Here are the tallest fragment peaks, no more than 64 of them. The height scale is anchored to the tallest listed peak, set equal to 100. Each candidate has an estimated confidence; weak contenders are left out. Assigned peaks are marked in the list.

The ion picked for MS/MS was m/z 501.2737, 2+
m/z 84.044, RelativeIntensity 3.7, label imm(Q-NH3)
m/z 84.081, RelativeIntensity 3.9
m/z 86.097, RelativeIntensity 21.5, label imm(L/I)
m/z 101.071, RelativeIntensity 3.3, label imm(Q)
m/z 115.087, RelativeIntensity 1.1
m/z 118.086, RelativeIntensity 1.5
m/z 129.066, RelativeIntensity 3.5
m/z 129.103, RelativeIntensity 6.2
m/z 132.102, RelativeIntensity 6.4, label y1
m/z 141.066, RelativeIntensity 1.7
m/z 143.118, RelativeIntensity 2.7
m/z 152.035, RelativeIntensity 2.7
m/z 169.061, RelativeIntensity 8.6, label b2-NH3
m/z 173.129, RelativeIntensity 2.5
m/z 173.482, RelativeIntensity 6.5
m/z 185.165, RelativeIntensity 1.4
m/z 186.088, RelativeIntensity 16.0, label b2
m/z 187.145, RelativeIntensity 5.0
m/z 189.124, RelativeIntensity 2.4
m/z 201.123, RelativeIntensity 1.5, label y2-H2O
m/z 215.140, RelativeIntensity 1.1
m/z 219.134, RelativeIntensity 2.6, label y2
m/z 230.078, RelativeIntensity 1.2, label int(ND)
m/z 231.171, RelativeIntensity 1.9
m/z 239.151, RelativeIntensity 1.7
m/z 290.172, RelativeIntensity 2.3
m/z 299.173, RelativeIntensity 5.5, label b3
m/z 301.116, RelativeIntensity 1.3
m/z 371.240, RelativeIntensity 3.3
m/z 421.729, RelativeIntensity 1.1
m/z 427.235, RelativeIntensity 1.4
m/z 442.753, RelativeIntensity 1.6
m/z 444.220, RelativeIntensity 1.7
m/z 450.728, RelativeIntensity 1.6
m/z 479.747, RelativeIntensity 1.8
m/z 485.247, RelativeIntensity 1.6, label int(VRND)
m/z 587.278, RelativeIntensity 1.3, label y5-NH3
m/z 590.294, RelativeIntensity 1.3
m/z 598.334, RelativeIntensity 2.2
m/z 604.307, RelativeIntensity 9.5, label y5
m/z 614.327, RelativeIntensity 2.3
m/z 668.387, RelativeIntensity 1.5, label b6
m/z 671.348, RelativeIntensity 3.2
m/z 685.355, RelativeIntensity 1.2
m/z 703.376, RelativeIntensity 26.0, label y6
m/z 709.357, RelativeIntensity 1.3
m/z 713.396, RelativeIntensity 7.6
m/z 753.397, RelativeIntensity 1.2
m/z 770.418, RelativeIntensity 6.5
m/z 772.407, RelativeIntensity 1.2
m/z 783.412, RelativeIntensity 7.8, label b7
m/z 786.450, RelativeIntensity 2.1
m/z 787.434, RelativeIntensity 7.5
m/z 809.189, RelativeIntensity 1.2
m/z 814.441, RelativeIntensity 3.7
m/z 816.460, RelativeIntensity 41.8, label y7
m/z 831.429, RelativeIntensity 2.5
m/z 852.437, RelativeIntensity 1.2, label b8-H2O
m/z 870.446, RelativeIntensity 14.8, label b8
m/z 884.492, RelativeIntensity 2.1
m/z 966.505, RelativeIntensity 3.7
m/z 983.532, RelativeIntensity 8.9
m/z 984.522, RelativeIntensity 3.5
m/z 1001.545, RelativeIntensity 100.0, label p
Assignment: GQLVRNDSL, very high, 99%
Modified residues: none; Precursor error: +2.7 ppm; Intensity explained: 69%; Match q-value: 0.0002; Source protein: Mitochondrial fission factor (MFF, Q9GZY8); Position in protein: 165-173; Neutral mass: 1000.533 Da

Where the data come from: The material is from Homo sapiens. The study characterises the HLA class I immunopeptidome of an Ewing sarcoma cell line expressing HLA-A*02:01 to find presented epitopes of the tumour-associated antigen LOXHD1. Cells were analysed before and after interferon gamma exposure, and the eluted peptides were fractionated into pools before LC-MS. Recorded for this sample: run type: fraction series; strain: SK-N-MC expressing HLA-A*02:01; material: cells; health: Ewing sarcoma; treatment: untreated; extract: HLA class I peptides (bb7.2 immunoprecipitation); fraction: 4. Enzyme field: none; sample not digested. MS instrument: Orbitrap Fusion.